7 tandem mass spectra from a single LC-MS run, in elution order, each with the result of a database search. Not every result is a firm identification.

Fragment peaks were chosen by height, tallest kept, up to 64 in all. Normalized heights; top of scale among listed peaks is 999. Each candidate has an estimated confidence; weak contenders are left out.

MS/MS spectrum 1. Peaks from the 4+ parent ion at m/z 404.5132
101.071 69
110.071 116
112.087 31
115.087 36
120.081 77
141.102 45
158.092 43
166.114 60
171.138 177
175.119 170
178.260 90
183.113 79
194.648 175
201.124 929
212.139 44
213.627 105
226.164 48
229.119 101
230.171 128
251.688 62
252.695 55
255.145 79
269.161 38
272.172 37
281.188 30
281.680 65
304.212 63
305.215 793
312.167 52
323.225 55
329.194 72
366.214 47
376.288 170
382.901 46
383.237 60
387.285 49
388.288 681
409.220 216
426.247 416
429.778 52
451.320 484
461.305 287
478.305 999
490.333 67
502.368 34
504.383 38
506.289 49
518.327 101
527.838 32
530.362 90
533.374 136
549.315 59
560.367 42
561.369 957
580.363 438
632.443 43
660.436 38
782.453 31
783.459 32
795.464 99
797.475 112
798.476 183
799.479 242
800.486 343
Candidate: AGK[TMTpro]VPK[TMTpro]PGPR (confident)
Error: +0.7 ppm | Organism: Mus musculus | Order not shown by the fragments: A1-K3
Assigned peaks: 101.07 a2, 112.09 imm R-NH3, 158.09 y1-NH3, 175.12 y1, 213.63 y4++, 255.15 y2-NH3, 272.17 y2, 281.19 b3++, 305.22 intact tag, 312.17 y3-NH3, 329.19 y3, 409.22 y4-NH3, 426.25 y4, 429.78 y5++, 478.31 y6++, 527.84 y7++, 533.37 a3, 561.37 b3, 632.44 a4, 660.44 b4

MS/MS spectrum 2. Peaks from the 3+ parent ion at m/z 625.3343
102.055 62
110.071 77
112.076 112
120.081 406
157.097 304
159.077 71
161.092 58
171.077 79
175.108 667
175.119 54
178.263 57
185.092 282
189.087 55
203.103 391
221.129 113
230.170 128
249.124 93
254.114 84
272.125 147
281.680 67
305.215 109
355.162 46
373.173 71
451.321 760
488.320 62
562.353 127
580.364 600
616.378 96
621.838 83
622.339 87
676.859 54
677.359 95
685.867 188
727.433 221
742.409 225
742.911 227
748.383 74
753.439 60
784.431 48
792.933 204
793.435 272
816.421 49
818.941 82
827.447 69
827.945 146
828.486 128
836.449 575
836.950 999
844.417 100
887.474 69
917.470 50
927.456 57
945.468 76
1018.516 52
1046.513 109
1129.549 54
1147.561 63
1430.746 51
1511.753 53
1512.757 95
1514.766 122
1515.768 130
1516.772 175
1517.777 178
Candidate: TTSTLQREETFEK[TMTpro] (confident)
Error: +3.0 ppm | Organism: Mus musculus | Order not shown by the fragments: R7-E8
Assigned peaks: 102.06 imm E, 120.08 imm F, 161.09 internal TS-CO, 171.08 internal TS-H2O, 175.11 a2, 185.09 b2-H2O, 189.09 internal TS, 203.10 b2, 221.13 internal TF-CO, 249.12 internal TF, 272.13 b3-H2O, 281.68 y2-H2O++, 305.22 intact tag, 373.17 b4-H2O, 451.32 y1, 562.35 y2-H2O, 580.36 y2, 621.84 y7++, 622.34 y7++ iso1, 676.86 y8-H2O++, 677.36 y8-NH3++, 685.87 y8++, 727.43 y3, 742.41 y9++, 742.91 y9++ iso1, 792.93 y10++, 793.44 y10++ iso1, 827.45 y11-H2O++, 828.49 y4, 836.45 y11++, 836.95 y11++ iso1, 917.47 b8, 1018.52 a9, 1046.51 b9, 1129.55 b10-H2O, 1147.56 b10

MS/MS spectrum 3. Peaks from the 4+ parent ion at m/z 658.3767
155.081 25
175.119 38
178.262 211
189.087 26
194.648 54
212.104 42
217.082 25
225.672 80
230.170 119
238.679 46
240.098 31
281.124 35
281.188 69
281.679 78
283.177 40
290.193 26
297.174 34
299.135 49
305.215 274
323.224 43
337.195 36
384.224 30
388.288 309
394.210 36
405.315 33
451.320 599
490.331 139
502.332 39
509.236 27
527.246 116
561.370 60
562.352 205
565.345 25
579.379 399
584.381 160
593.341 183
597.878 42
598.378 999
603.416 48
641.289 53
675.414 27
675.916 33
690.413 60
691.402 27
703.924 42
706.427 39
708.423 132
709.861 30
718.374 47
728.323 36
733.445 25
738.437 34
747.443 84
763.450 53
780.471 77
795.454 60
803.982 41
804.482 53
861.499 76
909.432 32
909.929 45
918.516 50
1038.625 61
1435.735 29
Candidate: K[TMTpro]C[Carbamidomethyl]IGK[TMTpro]PGGSLDNSEQK[TMTpro] (tentative); [TMTpro]-KC[Carbamidomethyl]IGK[TMTpro]PGGSLDNSEQK[TMTpro] (tentative)
Organism: Mus musculus
Assigned peaks, taking the likeliest candidate: 155.08 internal PG, 189.09 internal SE-CO, 212.10 internal PGG, 217.08 internal SE, 281.68 y2-NH3++, 290.19 y2++, 297.17 b2++, 299.14 internal PGGS, 305.22 intact tag, 405.32 a1, 451.32 y1, 490.33 internal GK[TMTpro], 527.25 internal PGGSLD, 561.37 y2-H2O, 562.35 y2-NH3, 565.35 a2, 579.38 y2, 593.34 b2, 598.38 b5++, 603.42 internal IGK[TMTpro], 675.41 b7++, 675.92 b7++ iso1, 690.41 y3-H2O, 691.40 y3-NH3, 703.92 b8++, 706.43 b3, 708.42 y3, 709.86 y11-NH3++, 718.37 y11++, 738.44 b9-H2O++, 747.44 b9++, 763.45 b4, 795.45 y4, 803.98 b10++, 804.48 b10++ iso1, 861.50 b11++, 918.52 b12++, 1435.74 y11

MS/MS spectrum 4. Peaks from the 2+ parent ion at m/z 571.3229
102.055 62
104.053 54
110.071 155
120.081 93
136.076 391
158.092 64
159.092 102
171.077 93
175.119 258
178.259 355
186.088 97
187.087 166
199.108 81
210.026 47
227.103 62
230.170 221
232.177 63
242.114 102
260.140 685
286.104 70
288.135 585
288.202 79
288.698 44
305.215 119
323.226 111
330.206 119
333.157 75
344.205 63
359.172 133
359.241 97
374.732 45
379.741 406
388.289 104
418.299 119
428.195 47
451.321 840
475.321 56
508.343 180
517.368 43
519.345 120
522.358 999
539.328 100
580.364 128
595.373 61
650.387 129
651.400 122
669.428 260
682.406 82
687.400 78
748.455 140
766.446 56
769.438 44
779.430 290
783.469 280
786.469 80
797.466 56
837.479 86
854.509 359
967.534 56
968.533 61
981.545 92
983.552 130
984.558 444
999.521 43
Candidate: TWANFAK[TMTpro] (confident)
Error: +5.3 ppm | Organism: Mus musculus | Order not shown by the fragments: T1-W2
Assigned peaks: 120.08 imm F, 158.09 internal AN-CO, 159.09 imm W, 186.09 internal AN, 260.14 a2, 288.14 b2, 305.22 intact tag, 333.16 internal ANF, 359.17 b3, 451.32 y1, 522.36 y2, 669.43 y3, 766.45 y4-NH3, 783.47 y4, 837.48 y5-NH3, 854.51 y5

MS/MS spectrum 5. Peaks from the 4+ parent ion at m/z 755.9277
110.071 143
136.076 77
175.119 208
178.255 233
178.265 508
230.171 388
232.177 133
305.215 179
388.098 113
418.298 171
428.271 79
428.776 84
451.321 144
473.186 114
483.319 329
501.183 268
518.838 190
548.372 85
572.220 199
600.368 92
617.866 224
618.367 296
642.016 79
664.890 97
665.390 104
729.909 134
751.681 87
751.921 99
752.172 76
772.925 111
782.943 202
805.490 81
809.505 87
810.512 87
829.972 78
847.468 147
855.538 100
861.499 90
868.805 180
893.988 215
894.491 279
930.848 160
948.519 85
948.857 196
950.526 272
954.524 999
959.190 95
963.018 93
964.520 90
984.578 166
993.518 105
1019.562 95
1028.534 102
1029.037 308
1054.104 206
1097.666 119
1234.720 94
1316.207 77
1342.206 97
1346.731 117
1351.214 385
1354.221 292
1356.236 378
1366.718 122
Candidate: [TMTpro]-LK[TMTpro]N[Deamidated]AYEESLEHLETFK[TMTpro]R (confident)
Error: +0.6 ppm | Order not shown by the fragments: K2-N3, E7-S8, L9-E10, T14-K16
Assigned peaks: 110.07 imm H, 136.08 imm Y, 175.12 y1, 305.22 intact tag, 418.30 b1, 428.27 y4++, 428.78 y4++ iso1, 483.32 b3++, 518.84 b4++, 600.37 b5++, 617.87 y7++, 618.37 y7++ iso1, 642.02 b11+++, 664.89 b6++, 665.39 b6++ iso1, 772.93 b8++, 855.54 y4, 893.99 b10++, 894.49 b10++ iso1, 984.58 y5, 1028.53 y14++, 1097.67 y6, 1234.72 y7, 1346.73 y8-NH3

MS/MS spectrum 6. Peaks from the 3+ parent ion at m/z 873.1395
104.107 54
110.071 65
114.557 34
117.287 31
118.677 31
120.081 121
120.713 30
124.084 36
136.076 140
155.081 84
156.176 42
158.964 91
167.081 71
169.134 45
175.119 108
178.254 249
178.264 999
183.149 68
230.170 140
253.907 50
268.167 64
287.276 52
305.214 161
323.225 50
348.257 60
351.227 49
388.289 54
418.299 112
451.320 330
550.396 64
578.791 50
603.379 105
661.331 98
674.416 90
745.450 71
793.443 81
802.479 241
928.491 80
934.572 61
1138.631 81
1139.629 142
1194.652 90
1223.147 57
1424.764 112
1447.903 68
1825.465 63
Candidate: [TMTpro]-LGAGAAGLYDPSTPLGPLPYPER with an M+1 precursor (fairly confident)
Organism: Mus musculus | Order not shown by the fragments: G2-G4, L8-T13, P14-L15, G16-L18, P19-E22
Assigned peaks: 136.08 imm Y, 175.12 y1, 268.17 internal PLG, 305.21 intact tag, 418.30 b1, 603.38 b4, 661.33 y5, 674.42 b5, 745.45 b6, 802.48 b7, 928.49 y8, 1138.63 y10, 1139.63 y10 iso1

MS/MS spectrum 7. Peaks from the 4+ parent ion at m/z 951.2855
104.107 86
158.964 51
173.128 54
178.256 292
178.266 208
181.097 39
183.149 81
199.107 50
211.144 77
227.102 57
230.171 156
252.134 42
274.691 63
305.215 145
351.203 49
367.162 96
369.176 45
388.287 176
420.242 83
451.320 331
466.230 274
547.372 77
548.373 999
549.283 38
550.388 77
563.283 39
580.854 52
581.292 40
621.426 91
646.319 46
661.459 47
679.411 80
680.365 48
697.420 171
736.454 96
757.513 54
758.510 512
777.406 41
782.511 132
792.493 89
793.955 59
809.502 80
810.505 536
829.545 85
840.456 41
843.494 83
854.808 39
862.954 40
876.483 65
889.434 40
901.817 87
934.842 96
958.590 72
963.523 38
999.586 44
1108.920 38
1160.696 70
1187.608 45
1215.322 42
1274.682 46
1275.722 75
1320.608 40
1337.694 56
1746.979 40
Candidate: K[TMTpro]YTLPPGVDPTLVSSSLSPEGTLTVEAPLPK[TMTpro] (tentative); [TMTpro]-KYTLPPGVDPTLVSSSLSPEGTLTVEAPLPK[TMTpro] (tentative)
Organism: Mus musculus
Assigned peaks, taking the likeliest candidate: 181.10 internal PT-H2O, 183.15 internal LP-CO, 199.11 internal PT, 211.14 internal LP, 227.10 internal PE, 252.13 internal PPG, 274.69 y2++, 305.22 intact tag, 351.20 internal PPGV, 369.18 internal PGVD, 451.32 y1, 466.23 internal PPGVD, 548.37 y2, 563.28 internal PPGVDP, 580.85 b8++, 661.46 y3, 679.41 b3-H2O, 697.42 b3, 758.51 y4, 782.51 a4, 792.49 b4-H2O, 793.96 b12++, 810.51 b4, 829.55 y5, 843.49 b13++, 958.59 y6, 1160.70 b8, 1275.72 b9

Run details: The material is from Mus musculus. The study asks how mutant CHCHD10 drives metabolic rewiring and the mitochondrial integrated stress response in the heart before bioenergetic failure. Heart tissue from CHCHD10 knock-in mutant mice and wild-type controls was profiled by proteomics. Sample conditions: material: heart. Digest: trypsin. MS/MS on Orbitrap Fusion Lumos, fragmentation by HCD.